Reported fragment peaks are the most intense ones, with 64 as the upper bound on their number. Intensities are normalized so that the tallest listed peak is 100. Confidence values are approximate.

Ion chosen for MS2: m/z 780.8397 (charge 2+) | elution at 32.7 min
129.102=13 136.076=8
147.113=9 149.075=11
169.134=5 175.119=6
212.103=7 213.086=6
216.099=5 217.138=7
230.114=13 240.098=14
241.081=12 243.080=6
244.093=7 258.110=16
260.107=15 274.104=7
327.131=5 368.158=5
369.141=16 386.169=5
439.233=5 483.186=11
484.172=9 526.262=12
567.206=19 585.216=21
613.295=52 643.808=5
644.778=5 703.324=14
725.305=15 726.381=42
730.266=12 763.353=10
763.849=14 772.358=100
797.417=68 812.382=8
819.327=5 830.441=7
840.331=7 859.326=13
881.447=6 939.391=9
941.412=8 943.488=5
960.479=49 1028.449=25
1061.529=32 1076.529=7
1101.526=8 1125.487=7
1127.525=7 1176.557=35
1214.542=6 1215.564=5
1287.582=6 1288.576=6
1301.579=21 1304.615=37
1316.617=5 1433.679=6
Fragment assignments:
175.119: y1 +R
812.382: y7
941.412: y8 +E
1028.449: y9 +S
1127.525: y10 +V
1214.542: y11 +S
1301.579: y12 +S
260.107: b2 +MQ
243.080: b2-17
819.327: b8-17
Candidate peptides:
#1 MQSSVSESSFQMGR, probability 90%
Chemical formula: C62H101N19O24S2
Error: -3.8 ppm
Explained intensity: 11%
Bonds covered: 7 of 13
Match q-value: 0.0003
Protein match: Synaptopodin-2 (Synpo2, Q91YE8)
Residues: 538-551
Species: Mus musculus
Residues the ladder does not order: M1-Q2, S8-G13

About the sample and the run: Species sampled: Mus musculus. The sample: material: primary myoblasts; genotype: floxed control (Tnf flox); time: 2 days differentiation; extract: nuclear protein fraction. The protein sample was treated with trypsin for digestion. Data were collected with HCD fragmentation on Orbitrap Exploris 480.